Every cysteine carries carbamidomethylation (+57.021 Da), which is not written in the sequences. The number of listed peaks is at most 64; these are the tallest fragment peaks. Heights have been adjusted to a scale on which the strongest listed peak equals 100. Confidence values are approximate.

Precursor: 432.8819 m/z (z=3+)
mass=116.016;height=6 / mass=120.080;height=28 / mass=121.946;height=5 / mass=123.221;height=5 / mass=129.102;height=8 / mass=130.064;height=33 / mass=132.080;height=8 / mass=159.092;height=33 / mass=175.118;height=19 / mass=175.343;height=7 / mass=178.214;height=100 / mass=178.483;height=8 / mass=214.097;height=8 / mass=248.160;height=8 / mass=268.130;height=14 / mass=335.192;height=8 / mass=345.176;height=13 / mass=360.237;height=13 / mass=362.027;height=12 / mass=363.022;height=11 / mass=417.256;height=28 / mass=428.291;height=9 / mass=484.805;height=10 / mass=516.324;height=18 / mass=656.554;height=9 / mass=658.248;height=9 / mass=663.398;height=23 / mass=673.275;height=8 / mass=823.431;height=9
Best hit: WWTCFVK(gg)R, probability 99%
Molecular formula: C61H85N17O13S
Calculated mass: 1295.6233 Da
Precursor error: +0.4 ppm
Cleavages seen: 5 of 7
Taxon: Homo sapiens
Measured neutral mass: 1295.624 Da
Peak assignments: F immonium (120.08), W immonium (159.09), y1 (175.12), y2 (417.26), y3 (516.32), y4 (663.40), y5 (823.43)

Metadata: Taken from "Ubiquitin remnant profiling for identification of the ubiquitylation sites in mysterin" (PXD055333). Source organism: Homo sapiens. The sample: strain: HEK293T; material: cells; extract: K-ε-GG ubiquitin remnant peptide enrichment. Digested with trypsin. Instrument: Orbitrap Fusion Lumos; fragmentation: HCD.